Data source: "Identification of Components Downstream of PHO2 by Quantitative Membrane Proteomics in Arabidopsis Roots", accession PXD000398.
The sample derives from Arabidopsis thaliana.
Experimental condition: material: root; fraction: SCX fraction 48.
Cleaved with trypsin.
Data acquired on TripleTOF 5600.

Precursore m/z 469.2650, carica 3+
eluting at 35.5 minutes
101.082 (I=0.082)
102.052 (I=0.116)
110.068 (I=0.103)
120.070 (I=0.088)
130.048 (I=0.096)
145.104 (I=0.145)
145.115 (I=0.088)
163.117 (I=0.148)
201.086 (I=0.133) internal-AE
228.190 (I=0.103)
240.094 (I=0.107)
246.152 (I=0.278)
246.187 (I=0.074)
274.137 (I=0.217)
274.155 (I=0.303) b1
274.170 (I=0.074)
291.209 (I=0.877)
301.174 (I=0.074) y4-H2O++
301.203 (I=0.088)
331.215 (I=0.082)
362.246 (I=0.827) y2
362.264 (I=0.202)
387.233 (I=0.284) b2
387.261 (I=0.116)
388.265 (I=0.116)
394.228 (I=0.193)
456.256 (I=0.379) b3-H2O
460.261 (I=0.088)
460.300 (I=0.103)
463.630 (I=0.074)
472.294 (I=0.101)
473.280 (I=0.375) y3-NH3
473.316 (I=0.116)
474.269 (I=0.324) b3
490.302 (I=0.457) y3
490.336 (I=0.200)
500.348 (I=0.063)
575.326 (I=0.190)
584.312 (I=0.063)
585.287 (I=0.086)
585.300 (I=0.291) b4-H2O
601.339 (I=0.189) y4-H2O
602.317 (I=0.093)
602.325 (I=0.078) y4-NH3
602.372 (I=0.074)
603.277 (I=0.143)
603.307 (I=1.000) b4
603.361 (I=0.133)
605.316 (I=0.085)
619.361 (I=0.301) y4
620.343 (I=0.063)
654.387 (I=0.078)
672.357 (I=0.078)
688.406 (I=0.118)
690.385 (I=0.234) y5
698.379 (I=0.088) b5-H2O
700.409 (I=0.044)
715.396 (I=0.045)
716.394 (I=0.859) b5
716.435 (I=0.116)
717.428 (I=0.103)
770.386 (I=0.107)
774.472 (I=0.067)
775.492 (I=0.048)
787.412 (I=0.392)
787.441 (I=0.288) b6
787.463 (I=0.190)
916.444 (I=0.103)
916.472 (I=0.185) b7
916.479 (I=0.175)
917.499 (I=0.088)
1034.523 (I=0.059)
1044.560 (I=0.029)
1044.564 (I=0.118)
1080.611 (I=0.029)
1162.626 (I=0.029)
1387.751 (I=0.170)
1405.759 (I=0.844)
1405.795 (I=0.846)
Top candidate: (+144.10)-ELSEIAEQAK(+144.10)
Estimated confidence: 99%
Alternative assignments: none close
Elemental formula: C55[13C]6H104N14[15N]2O21
Monoisotopic mass: 1404.7704 Da
Error: +2.0 ppm
Backbone bonds with an ion: 8 of 9
Precursor neutral mass: 1404.773 Da